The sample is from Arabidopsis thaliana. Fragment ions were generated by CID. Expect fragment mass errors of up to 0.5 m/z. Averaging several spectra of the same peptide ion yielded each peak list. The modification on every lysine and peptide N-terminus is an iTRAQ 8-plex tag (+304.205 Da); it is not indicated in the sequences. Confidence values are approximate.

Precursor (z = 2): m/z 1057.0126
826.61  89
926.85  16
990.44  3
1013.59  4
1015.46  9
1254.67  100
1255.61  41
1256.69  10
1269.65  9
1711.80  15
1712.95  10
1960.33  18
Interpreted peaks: 826.61 -> b5 | 1254.67 -> b9 | 1711.80 -> b14 | 1269.65 -> y12-H2O | 1255.61 -> b9 M+1 | 1712.95 -> b14 M+1
Hits:
- GFGFITPDDGGDDLFVH, probability 60%